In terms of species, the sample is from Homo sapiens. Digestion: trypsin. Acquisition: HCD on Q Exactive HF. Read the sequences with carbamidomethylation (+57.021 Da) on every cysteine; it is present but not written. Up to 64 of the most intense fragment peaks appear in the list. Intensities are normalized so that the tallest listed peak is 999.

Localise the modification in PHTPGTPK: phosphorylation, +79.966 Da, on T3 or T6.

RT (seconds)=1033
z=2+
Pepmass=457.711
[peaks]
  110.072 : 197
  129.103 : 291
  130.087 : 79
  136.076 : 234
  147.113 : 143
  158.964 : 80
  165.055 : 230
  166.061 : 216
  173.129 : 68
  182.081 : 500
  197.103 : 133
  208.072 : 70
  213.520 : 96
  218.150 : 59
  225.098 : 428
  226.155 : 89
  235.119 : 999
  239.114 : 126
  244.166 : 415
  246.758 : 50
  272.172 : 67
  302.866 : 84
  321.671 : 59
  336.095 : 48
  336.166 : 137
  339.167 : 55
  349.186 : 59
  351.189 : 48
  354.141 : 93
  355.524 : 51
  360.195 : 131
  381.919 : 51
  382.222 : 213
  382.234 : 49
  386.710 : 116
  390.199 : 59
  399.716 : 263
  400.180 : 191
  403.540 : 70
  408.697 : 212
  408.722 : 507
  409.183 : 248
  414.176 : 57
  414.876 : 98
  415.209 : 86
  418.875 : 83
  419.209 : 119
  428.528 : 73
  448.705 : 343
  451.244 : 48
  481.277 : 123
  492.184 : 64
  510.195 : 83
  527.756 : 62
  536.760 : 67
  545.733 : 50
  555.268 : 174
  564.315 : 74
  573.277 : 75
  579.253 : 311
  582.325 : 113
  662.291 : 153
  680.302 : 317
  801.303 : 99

Placement on T6 fits b3 at 336.166 and y5 at 579.253; placement on T3 does not. Answer: T6 (PHTPGT[Phospho]PK).

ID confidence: 0.99
Identified fragments:
- 110.072: imm. H
- 129.103: y1-18
- 130.087: y1-17
- 147.113: y1
- 226.155: y2-18
- 235.119: b2
- 239.114: HT internal
- 244.166: y2
- 336.095: PGT[Phospho] internal
- 336.166: b3
- 360.195: y7-98^2+
- 400.180: y7-18^2+
- 408.722: parent-98^2+
- 409.183: y7^2+
- 415.209: b4-18
- 448.705: parent-18^2+
- 481.277: y5-98
- 573.277: b6-98
- 579.253: y5
- 582.325: y6-98
- 662.291: y6-18
- 680.302: y6